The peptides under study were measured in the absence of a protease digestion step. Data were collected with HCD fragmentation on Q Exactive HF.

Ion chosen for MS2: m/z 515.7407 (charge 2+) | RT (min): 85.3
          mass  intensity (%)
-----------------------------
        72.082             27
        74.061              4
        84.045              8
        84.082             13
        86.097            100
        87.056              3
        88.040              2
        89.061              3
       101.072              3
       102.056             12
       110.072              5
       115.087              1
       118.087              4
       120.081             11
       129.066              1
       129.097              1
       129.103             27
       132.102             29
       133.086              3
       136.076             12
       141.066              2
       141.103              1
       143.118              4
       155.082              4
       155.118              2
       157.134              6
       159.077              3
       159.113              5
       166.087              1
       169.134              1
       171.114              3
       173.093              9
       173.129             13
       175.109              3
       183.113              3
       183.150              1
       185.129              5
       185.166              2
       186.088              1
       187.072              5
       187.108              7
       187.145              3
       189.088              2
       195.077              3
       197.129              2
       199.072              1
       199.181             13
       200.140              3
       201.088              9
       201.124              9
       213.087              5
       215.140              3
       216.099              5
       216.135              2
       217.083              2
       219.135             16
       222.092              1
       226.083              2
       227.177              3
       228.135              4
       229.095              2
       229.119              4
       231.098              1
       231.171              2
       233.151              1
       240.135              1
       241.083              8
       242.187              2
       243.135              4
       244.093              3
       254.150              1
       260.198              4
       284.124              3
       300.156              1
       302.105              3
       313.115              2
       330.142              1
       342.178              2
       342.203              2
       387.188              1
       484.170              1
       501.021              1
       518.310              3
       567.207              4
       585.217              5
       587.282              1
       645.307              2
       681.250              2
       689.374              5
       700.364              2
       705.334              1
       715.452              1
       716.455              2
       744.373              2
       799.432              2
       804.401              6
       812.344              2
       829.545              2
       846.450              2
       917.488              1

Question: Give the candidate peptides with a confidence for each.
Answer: (pyro)-QEENTNISL
P(correct): 99%

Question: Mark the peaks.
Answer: 74.061 -> imm(T), 84.045 -> a(1), 86.097 -> imm(L/I), 87.056 -> imm(N), 101.072 -> imm(Q), 102.056 -> imm(E), 132.102 -> y(1), 201.124 -> y(2)-H2O, 213.087 -> a(2), 219.135 -> y(2), 241.083 -> b(2), 330.142 -> internal NTN, 484.170 -> b(4), 567.207 -> b(5)-H2O, 585.217 -> b(5), 681.250 -> b(6)-H2O, 812.344 -> b(7)
Likely co-fragmented peptide: LLDGNPFRV (2+), giving 118.087 -> y(1), 227.177 -> b(2), 342.203 -> b(3), 518.310 -> y(4), 689.374 -> y(6), 804.401 -> y(7), 917.488 -> y(8)